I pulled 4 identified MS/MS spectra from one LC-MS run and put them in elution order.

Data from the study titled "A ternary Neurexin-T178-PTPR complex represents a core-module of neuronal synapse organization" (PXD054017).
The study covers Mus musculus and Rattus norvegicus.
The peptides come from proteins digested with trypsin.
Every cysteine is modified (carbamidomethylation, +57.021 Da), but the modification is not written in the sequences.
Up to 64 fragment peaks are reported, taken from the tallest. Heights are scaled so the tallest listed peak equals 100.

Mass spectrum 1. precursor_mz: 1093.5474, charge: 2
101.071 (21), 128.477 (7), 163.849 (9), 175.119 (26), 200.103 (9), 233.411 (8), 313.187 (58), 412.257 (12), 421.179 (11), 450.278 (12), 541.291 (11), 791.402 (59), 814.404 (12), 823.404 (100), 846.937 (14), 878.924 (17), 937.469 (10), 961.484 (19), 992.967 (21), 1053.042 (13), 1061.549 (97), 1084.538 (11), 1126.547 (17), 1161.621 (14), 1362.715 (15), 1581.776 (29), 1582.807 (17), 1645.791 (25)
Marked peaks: 175.119 -> y_1 +R; 450.278 -> y_3 +FK; 1126.547 -> y_9; 1645.791 -> y_14; 823.404 -> y_14 2+; 937.469 -> y_16 2+ +VE; 313.187 -> b_3 +LAQ; 412.257 -> b_4 +V; 541.291 -> b_5 +E; 961.484 -> b_9; 1161.621 -> y_10-CH4SO; 791.402 -> y_14-CH4SO 2+; 814.404 -> y_14-H2O 2+; 878.924 -> y_15-H2O 2+; 992.967 -> y_17-NH3 2+; 1061.549 -> precursor-CH4SO 2+; 1084.538 -> precursor-H2O 2+; 200.103 -> AQ internal; 101.071 -> Imm-Q
Proposed sequence: LAQVEPGEHVTGM[Oxidation]ELEFKR
Chance of being right: 0.90
Other contenders: -

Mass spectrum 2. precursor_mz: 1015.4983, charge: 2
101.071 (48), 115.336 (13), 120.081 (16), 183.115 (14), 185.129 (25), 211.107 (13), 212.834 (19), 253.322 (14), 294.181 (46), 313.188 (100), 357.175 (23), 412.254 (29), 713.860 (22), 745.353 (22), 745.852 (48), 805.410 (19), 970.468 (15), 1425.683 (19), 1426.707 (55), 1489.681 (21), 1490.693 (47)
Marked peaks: 294.181 -> y_2 +FK; 970.468 -> y_8; 1489.681 -> y_13; 745.353 -> y_13 2+; 185.129 -> b_2 +LA; 313.188 -> b_3 +Q; 412.254 -> b_4 +V; 805.410 -> y_7-CH4SO; 357.175 -> QVE internal; 101.071 -> Imm-Q; 120.081 -> Imm-F
Proposed sequence: LAQVEPGEHVTGM[Oxidation]ELEFK
Chance of being right: 0.90
Other contenders: -

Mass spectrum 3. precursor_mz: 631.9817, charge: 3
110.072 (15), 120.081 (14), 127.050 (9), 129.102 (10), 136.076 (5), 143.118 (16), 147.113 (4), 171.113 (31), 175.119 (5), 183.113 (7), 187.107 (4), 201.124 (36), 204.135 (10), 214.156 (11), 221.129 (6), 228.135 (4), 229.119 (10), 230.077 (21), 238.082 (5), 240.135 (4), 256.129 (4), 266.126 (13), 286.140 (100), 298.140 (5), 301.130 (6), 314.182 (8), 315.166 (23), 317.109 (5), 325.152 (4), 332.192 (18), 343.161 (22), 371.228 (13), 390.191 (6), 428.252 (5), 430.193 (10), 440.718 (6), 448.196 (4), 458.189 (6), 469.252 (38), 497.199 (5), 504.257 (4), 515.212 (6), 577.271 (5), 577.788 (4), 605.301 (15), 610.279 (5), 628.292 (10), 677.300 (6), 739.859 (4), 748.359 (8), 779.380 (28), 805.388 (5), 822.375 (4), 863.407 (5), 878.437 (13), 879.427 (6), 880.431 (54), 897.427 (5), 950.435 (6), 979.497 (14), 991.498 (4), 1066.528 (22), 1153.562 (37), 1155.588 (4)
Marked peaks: 147.113 -> y_1 +K; 204.135 -> y_2 +G; 332.192 -> y_3 +Q; 469.252 -> y_4 +H; 779.380 -> y_6 +FY; 390.191 -> y_6 2+; 880.431 -> y_7 +T; 440.718 -> y_7 2+; 979.497 -> y_8 +V; 1066.528 -> y_9 +S; 1153.562 -> y_10 +S; 748.359 -> y_14 2+; 171.113 -> b_2 +LG; 286.140 -> b_3 +D; 628.292 -> b_7; 129.102 -> y_1-H2O; 187.107 -> y_2-NH3; 314.182 -> y_3-H2O; 315.166 -> y_3-NH3; 863.407 -> y_7-NH3; 610.279 -> b_7-H2O; 897.427 -> b_10-H2O; 143.118 -> a_2; 183.113 -> IS-H2O internal; 201.124 -> IS internal; 228.135 -> LGG internal; 229.119 -> DL internal; 230.077 -> GGD internal; 266.126 -> HQ internal; 301.130 -> YH internal; 343.161 -> GDLG internal; 448.196 -> FYH internal; 110.072 -> Imm-H; 120.081 -> Imm-F; 136.076 -> Imm-Y
Proposed sequence: LGDLGGDISSVTFYHQGK
Chance of being right: 0.99
Other contenders: -

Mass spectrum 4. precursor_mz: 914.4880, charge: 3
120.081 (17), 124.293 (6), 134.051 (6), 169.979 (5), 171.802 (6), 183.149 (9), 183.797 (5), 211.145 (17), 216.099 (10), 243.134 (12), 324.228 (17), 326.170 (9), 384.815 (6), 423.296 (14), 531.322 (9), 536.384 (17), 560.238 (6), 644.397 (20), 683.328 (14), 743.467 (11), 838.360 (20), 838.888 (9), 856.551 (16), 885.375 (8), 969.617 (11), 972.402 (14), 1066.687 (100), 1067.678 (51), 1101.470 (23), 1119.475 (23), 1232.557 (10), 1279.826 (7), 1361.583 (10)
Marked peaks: 531.322 -> y_5; 644.397 -> y_6 +L; 743.467 -> y_7 +V; 856.551 -> y_8 +L; 969.617 -> y_9 +L; 1066.687 -> y_10 +P; 683.328 -> b_6; 885.375 -> b_8 +SD; 972.402 -> b_9 +S; 1119.475 -> b_10 +F; 560.238 -> b_10 2+; 1232.557 -> b_11 +L; 1361.583 -> b_12 +E; 1101.470 -> b_10-H2O; 183.149 -> PL-CO internal; 211.145 -> PL internal; 216.099 -> TN internal; 243.134 -> LE internal; 324.228 -> PLL internal; 423.296 -> VPLL internal; 120.081 -> Imm-F
Proposed sequence: AVM[Oxidation]DHISDSFLETNVPLLVLIEAAK
Chance of being right: 0.99
Other contenders: -